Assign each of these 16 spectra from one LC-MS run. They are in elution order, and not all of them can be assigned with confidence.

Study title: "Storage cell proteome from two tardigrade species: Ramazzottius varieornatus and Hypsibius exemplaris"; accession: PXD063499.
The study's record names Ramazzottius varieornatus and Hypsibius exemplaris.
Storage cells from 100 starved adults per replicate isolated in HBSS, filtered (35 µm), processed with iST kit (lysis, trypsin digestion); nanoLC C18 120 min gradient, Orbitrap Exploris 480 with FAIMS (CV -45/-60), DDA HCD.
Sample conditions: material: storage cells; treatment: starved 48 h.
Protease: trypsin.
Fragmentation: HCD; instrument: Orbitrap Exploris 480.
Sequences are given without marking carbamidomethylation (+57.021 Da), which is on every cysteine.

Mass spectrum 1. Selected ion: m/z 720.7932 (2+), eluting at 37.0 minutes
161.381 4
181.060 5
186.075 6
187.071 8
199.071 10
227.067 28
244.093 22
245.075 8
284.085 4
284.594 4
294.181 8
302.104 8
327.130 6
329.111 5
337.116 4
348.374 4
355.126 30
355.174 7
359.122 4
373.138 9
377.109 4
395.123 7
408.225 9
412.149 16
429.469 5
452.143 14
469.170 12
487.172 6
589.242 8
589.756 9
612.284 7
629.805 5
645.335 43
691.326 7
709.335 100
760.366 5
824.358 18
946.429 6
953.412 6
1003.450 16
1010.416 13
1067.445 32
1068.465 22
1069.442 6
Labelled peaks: internal-GE 187.071, b2-H2O 227.067, internal-DQ 244.093, b2 245.075, y2 294.181, b3-H2O 355.126, y6 2+ 355.174, internal-GGED 359.122, b3 373.138, y3 408.225, b4-H2O 412.149, b5-H2O 469.170, b5 487.172, y11-H2O 2+ 589.242, y5 612.284, y6-CH4SO 645.335, y6 709.335, y7-CH4SO 760.366, y7 824.358, y9-CH4SO 946.429, y8 953.412, y10-CH4SO 1003.450, y9 1010.416, y10 1067.445
Peptide matches:
1) EDQGGEDPGM[Oxidation]NFK at M+1	strong, 90%
2) EDQGGEDP[Oxidation]GMNFK at M+1	very weak, 5%
The doubt is over which residue is modified.
Theoretical neutral mass: 1438.5671 Da; Backbone bonds with an ion: 9 of 12; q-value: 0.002; Neutral mass: 1439.572 Da (M+1 peak); Residues the ladder does not order: E1-D2, G9-M10, F12-K13

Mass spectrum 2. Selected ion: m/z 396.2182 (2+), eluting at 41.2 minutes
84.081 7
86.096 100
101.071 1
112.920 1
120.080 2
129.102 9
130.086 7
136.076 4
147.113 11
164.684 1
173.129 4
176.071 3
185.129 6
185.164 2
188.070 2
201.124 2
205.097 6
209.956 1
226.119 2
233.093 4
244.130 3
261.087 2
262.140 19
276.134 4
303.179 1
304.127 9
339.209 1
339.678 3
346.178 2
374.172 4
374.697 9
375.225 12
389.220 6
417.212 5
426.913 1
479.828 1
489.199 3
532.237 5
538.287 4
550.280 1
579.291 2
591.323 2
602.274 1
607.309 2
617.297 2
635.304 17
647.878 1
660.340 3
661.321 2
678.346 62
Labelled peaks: imm K-NH3 84.081, imm L/I 86.096, y1-H2O 129.102, y1-NH3 130.086, imm Y 136.076, y1 147.113, b2 185.129, internal-S[Dehydrated]Y-CO 205.097, internal-S[Dehydrated]Y 233.093, y2-H2O 244.130, y2 262.140, internal-AS[Dehydrated]Y 304.127, y6 2+ 339.678, internal-S[Dehydrated]YL 346.178, y3 375.225, a4 389.220, b4 417.212, y4 538.287, y5 607.309, y6-H2O 660.340, y6-NH3 661.321, y6 678.346
Peptide matches:
1) LAS[Dehydrated]YLDK	strong, 90%
Theoretical neutral mass: 790.4225 Da; Backbone bonds with an ion: 6 of 6; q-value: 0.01; Neutral mass: 790.422 Da; Residues the ladder does not order: none

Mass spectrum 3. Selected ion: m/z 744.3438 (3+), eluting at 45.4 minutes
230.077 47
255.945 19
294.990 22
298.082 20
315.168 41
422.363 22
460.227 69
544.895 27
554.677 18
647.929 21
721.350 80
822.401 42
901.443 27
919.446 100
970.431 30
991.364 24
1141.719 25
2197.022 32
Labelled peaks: b3 230.077, y11 2+ 460.227, y9 721.350, y10 822.401, y11-H2O 901.443, y11 919.446
Peptide matches:
1) GGDIPTGGAGANTGAN[Deamidated]PTGGTGTSGGK	very weak, 30%
2) GGDIPTGGAGAN[Deamidated]TGANPTGGTGTSGGK	very weak, 30%
Neutral mass: 2230.010 Da

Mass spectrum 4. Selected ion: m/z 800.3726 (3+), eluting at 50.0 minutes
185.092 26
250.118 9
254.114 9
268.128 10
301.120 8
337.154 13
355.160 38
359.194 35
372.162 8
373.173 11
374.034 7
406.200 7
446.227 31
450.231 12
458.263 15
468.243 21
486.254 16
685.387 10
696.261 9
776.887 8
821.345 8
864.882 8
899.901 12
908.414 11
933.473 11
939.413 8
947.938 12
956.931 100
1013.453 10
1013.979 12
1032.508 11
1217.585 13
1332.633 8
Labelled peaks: b2 185.092, b3-H2O 254.114, b4-H2O 355.160, y3 359.194, b4 373.173, y4 446.227, a5 458.263, b5-H2O 468.243, b5 486.254, y17 2+ 864.882, y18-NH3 2+ 899.901, y18 2+ 908.414, y19-H2O 2+ 947.938, y19 2+ 956.931, y20 2+ 1013.453, y10 1032.508, y12 1217.585, y13 1332.633
Peptide matches:
1) SPSTLPSSN[Deamidated]GHDGQVDTTAVSPDK at M+1	strong, 90%
Theoretical neutral mass: 2397.0932 Da; Backbone bonds with an ion: 10 of 23; Neutral mass: 2398.096 Da (M+1 peak); Residues the ladder does not order: S1-P2, S3-T4, S8-H11, G13-Q14, V15-V20, P22-K24

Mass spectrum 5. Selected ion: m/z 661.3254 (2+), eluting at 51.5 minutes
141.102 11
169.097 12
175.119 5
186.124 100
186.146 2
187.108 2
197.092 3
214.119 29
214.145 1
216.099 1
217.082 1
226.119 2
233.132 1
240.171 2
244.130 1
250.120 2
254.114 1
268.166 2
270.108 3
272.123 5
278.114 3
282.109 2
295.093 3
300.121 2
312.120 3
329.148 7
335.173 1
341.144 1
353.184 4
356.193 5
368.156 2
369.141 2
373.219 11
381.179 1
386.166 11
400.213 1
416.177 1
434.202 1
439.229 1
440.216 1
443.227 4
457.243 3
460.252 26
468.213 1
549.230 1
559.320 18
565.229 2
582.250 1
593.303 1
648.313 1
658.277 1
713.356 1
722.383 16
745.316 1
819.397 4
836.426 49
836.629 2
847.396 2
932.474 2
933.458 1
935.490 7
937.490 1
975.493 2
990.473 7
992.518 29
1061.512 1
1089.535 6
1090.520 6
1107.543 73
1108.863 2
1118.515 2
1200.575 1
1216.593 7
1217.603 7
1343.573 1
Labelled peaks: internal-VS-H2O 169.097, y1 175.119, a2 186.124, internal-VS 187.108, b2-NH3 197.092, b2 214.119, internal-NY-CO 250.120, internal-VDG 272.123, internal-NY 278.114, b3-NH3 312.120, b3 329.148, y6-NH3 2+ 353.184, y3-NH3 356.193, b4-H2O 368.156, b4-NH3 369.141, y3 373.219, b4 386.166, internal-GVNY 434.202, y4-NH3 443.227, y4 460.252, b5-NH3 468.213, y5 559.320, b6-NH3 582.250, y6 722.383, b7-NH3 745.316, y7-NH3 819.397, y7 836.426, y8 935.490, y9-NH3 975.493, y9 992.518, y10-H2O 1089.535, y10-NH3 1090.520, y10 1107.543
Peptide matches:
1) NVDGVNYVSPTR at M+1	strong, 90%
Theoretical neutral mass: 1319.6470 Da; Backbone bonds with an ion: 9 of 11; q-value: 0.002; Neutral mass: 1320.636 Da (M+1 peak); Residues the ladder does not order: N1-V2, P10-T11

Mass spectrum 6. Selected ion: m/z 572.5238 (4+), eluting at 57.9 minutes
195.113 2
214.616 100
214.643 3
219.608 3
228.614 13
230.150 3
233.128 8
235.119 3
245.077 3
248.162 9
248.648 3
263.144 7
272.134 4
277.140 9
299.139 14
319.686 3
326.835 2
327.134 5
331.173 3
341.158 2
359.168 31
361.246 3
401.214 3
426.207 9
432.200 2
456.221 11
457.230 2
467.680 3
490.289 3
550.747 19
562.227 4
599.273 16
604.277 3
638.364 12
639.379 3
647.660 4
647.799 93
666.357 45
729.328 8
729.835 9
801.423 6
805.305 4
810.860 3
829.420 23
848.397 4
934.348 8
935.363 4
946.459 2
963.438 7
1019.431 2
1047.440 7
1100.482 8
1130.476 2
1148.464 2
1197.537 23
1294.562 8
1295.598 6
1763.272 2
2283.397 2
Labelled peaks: internal-PP 195.113, b4-H2O 2+ 219.608, b4 2+ 228.614, y2-H2O 230.150, internal-PH 235.119, y2 248.162, b2 272.134, b5 2+ 277.140, internal-YY-CO 299.139, internal-YY 327.134, a3 331.173, b3-H2O 341.158, b3 359.168, y3 361.246, y11 3+ 432.200, b4 456.221, y4 490.289, y9 2+ 550.747, internal-PPHDD 562.227, y10 2+ 599.273, a6 638.364, y11 2+ 647.799, b6 666.357, y12 2+ 729.328, y12 2+ isotope 729.835, a7 801.423, y13 2+ 810.860, b7 829.420, y7 848.397, y8 963.438, y9 1100.482, y10 1197.537
Peptide matches:
1) DRSPPLYYPPHDDNEELTK at M+1	very strong, 99%
Theoretical neutral mass: 2285.0600 Da; Backbone bonds with an ion: 14 of 18; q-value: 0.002; Neutral mass: 2286.066 Da (M+1 peak); Residues the ladder does not order: D1-R2, D13-E15, T18-K19

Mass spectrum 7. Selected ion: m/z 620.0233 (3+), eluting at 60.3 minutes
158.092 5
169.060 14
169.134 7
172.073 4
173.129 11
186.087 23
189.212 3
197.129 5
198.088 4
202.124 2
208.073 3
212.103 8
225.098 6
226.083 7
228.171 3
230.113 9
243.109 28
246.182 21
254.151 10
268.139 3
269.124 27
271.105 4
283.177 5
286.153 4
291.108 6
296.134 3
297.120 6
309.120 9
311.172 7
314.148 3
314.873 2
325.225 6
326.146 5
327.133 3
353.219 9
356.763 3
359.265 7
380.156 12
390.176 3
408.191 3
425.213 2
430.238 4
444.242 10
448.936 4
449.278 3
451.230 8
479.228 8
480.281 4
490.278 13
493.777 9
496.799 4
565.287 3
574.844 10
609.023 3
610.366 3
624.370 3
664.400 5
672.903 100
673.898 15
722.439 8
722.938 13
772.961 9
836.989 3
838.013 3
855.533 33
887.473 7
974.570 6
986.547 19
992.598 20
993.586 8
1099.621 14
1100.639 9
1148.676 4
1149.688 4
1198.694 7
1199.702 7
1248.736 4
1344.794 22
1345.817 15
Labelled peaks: a2 158.092, b2-NH3 169.060, internal-VP-CO 169.134, internal-NG 172.073, b2 186.087, internal-VP 197.129, internal-GAT-H2O 212.103, b3-H2O 225.098, b3-NH3 226.083, y2-H2O 228.171, internal-GAT 230.113, b3 243.109, y2 246.182, internal-PVG 254.151, a4 286.153, b4-H2O 296.134, b4-NH3 297.120, b4 314.148, internal-VPVG 353.219, y3 359.265, internal-PVGVH 490.278, y9 2+ 496.799, y11 2+ 574.844, y12 2+ 624.370, y13-NH3 2+ 664.400, y13 2+ 672.903, y14 2+ 722.439, y14 2+ isotope 722.938, y15 2+ 772.961, y17 2+ 836.989, y8 855.533, y9-H2O 974.570, y9 992.598, y11 1148.676, y11 isotope 1149.688, y13 1344.794
Peptide matches:
1) ANGATVPVGVHPSNVVIVK	very strong, 99%
Theoretical neutral mass: 1857.0472 Da; Backbone bonds with an ion: 11 of 18; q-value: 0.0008; Neutral mass: 1857.048 Da; Residues the ladder does not order: A1-N2, G9-V10, P12-V16, V18-K19

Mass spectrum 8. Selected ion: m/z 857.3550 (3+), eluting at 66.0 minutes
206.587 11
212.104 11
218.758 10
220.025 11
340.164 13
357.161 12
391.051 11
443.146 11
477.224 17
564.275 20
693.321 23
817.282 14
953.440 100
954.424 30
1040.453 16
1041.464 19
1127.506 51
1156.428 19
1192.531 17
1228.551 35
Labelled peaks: internal-PN 212.104, internal-PNQ 340.164, y8 2+ 477.224, y5 564.275, y6 693.321, b8 817.282, y8 953.440, y10 1127.506, b11 1156.428, y11 1228.551
Peptide matches:
1) GPNDN[Deamidated]GM[Oxidation]NPNQWTSSPYESTNSR	weak, 60%
2) GPNDNGM[Oxidation]N[Deamidated]PNQWTSSPYESTNSR	very weak, 15%
3) GPN[Deamidated]DNGM[Oxidation]NPNQWTSSPYESTNSR	very weak, 10%
Neutral mass: 2569.043 Da

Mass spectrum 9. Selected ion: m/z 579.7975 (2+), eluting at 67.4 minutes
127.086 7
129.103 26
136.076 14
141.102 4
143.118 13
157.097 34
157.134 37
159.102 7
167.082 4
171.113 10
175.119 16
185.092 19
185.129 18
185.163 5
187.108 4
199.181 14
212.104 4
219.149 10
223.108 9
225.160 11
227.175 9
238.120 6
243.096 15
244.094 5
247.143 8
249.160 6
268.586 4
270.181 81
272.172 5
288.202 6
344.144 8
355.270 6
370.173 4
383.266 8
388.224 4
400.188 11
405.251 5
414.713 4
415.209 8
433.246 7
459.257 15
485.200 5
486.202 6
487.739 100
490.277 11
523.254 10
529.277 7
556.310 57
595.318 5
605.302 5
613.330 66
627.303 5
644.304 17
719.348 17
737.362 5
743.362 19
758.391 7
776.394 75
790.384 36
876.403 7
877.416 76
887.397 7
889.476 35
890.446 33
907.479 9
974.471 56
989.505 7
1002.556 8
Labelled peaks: a2 157.134, y1 175.119, b2 185.129, y2 288.202, internal-PSAN 370.173, internal-PSAND 485.200, y8 2+ 487.739, y3 490.277, y9 2+ 523.254, y4 605.302, y5 719.348, y6 790.384, y7 877.416, y8 974.471
Peptide matches:
1) IAPSANDW[Oxidation]IR	strong, 90%
Theoretical neutral mass: 1157.5829 Da; Backbone bonds with an ion: 9 of 9; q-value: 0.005; Neutral mass: 1157.580 Da; Residues the ladder does not order: none

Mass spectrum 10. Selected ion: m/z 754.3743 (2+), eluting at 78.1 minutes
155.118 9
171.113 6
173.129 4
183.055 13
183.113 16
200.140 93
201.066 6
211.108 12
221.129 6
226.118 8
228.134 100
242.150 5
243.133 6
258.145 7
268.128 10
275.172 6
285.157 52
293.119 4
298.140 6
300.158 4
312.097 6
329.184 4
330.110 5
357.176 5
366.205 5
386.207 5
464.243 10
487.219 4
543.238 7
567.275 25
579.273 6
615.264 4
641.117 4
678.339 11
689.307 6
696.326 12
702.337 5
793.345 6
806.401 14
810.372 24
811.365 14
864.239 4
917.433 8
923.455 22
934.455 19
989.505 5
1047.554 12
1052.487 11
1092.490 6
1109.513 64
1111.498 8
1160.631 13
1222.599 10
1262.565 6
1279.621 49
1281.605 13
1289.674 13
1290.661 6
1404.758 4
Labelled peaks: internal-LG 171.113, a2 200.140, b2-NH3 211.108, b2 228.134, internal-EL 243.133, y2-NH3 258.145, b3-NH3 268.128, y2 275.172, b3 285.157, internal-LGE 300.158, internal-ELN 357.176, y3-H2O 386.207, y4 567.275, y5 696.326, y6-NH3 793.345, y6 810.372, y7 923.455, y8 1052.487, y9-NH3 1092.490, y9 1109.513, y10 1222.599, y11 1279.621
Peptide matches:
1) NLGLGELNEYEQK at M+1	very strong, 99%
Theoretical neutral mass: 1505.7362 Da; Backbone bonds with an ion: 9 of 12; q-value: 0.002; Neutral mass: 1506.734 Da (M+1 peak); Residues the ladder does not order: N1-L2, Y10-E11, Q12-K13

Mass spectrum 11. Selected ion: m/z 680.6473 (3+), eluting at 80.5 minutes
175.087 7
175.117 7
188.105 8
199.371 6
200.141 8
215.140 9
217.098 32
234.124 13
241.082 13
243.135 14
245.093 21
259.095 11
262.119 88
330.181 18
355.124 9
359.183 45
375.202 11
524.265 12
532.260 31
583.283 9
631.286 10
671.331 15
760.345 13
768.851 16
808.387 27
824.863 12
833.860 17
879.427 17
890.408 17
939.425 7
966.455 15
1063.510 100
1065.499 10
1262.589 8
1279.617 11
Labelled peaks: y1 175.117, internal-LE-CO 215.140, a2 234.124, internal-EE-H2O 241.082, internal-LE 243.135, b2-NH3 245.093, internal-EE 259.095, b2 262.119, y2-H2O 359.183, b3 375.202, y3 524.265, y8 2+ 532.260, y10-NH3 2+ 631.286, y4 671.331, y12-NH3 2+ 760.345, y12 2+ 768.851, y5 808.387, y13-NH3 2+ 824.863, y6 879.427, y7 966.455, y8 1063.510
Peptide matches:
1) FNLEEENTPSAHFFW[Oxidation]R	moderate, 75%
Neutral mass: 2038.920 Da

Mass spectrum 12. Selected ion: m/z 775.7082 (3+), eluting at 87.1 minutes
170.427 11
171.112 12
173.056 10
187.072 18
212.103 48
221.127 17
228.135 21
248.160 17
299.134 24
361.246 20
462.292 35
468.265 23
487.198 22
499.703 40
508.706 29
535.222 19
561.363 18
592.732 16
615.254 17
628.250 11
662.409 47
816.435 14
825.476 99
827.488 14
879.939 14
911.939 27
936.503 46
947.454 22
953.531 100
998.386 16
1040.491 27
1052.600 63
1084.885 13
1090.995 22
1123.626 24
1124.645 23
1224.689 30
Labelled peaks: internal-AV 171.112, internal-N[Deamidated]G 173.056, b2 187.072, internal-PN 212.103, internal-VQ 228.135, y2 248.160, internal-PNS 299.134, y3 361.246, y4 462.292, y8-H2O 2+ 468.265, internal-PNSGM 487.198, y5 561.363, internal-PNSGMQ 615.254, y6 662.409, y7 825.476, y8-NH3 936.503, y8 953.531, y9 1052.600, y10 1123.626, y11 1224.689
Peptide matches:
1) DAPNSGMQN[Deamidated]GQTAVQYTVTLTK	moderate, 65%
2) DAPN[Deamidated]SGMQNGQTAVQYTVTLTK	very weak, 15%
Neutral mass: 2324.103 Da

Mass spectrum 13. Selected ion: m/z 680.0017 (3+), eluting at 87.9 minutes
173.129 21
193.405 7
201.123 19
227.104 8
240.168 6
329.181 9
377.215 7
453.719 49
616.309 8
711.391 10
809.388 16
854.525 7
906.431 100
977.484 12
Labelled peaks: a2 173.129, b2 201.123, internal-PE 227.104, b3 329.181, y3 377.215, y7 2+ 453.719, b5 616.309, y7 906.431
Peptide matches:
1) SLQWTISSSAAPETW[Oxidation]TTR	very weak, 35%
Neutral mass: 2036.983 Da

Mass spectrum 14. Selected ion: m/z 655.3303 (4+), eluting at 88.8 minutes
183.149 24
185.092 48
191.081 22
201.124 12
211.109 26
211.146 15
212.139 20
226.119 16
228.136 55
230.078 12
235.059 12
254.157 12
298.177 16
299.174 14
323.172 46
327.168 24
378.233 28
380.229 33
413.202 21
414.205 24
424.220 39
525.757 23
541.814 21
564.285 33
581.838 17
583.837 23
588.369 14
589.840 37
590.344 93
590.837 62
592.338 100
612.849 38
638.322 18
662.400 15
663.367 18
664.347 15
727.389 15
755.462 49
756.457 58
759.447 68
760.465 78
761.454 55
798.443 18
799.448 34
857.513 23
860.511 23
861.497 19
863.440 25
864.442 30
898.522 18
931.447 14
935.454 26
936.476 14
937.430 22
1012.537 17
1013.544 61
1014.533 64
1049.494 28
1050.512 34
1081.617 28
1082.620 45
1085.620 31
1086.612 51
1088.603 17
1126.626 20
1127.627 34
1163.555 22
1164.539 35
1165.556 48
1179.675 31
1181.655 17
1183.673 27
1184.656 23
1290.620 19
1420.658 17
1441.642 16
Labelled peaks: b2-NH3 211.109, b2 228.136, b6-H2O 2+ 323.172, y6 2+ 378.233, b5 564.285, y10 2+ 589.840, b6 663.367, y6 755.462, b8 863.440, b10 1049.494, y9 1081.617, b11 1163.555
Peptide matches:
1) VQQAHVAEADNW[Trp->Kynurenin]SPPQTPALWIR	very weak, 25%
2) VQQAHVAEADNWSPPQTPALW[Trp->Kynurenin]IR	very weak, 10%
The doubt is over which residue is modified.
Neutral mass: 2617.292 Da

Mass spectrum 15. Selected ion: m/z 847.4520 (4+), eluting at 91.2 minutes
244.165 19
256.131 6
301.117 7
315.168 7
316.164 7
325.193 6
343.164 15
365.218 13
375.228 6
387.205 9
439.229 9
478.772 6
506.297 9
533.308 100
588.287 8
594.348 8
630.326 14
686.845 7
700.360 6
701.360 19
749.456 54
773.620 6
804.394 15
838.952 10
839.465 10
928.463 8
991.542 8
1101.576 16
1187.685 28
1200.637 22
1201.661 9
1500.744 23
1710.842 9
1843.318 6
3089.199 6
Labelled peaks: y2 244.165, internal-PAS 256.131, internal-N[Deamidated]GQ 301.117, a3 315.168, b3 343.164, y7 2+ 375.228, internal-PVNQ 439.229, internal-PPPLT 506.297, y11 2+ 594.348, b13 2+ 686.845, y7 749.456, b7 804.394, y16 2+ 838.952, y9 991.542, b10 1101.576, y11 1187.685, b11 1200.637, b14 1500.744
Peptide matches:
1) DVQPVHQPTVVN[Deamidated]GQPLPASSFPVNQPPPLTPK	strong, 90%
Theoretical neutral mass: 3385.7670 Da; Backbone bonds with an ion: 11 of 31; Neutral mass: 3385.779 Da; Residues the ladder does not order: D1-Q3, P4-Q7, P8-V10, N12-G13, P15-L16, P17-F21, P22-V23, N24-Q25, P26-T30, P31-K32

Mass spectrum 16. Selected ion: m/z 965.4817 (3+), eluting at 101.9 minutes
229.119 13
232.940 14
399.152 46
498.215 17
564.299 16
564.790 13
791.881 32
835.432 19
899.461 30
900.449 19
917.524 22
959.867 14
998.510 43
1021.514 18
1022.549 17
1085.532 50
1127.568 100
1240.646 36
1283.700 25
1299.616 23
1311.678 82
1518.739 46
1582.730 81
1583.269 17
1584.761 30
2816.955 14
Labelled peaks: internal-VE 229.119, internal-PDAD 399.152, internal-PDADV 498.215, b10 2+ 564.299, y14 2+ 791.881, y7 835.432, b8 899.461, b9 998.510, y9 1085.532, b10 1127.568, b11 1240.646, a12 1283.700, y11 1299.616, b12 1311.678, y14-CH4SO 1518.739, y14 1582.730
Peptide matches:
1) SLERDQGIVEIAPDADVSYLM[Oxidation]EGLTR at M+1	strong, 90%
Theoretical neutral mass: 2892.4175 Da; Backbone bonds with an ion: 8 of 25; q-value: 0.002; Neutral mass: 2893.423 Da (M+1 peak); Residues the ladder does not order: S1-I8, P13-A15, D16-V17, S18-Y19, L20-R26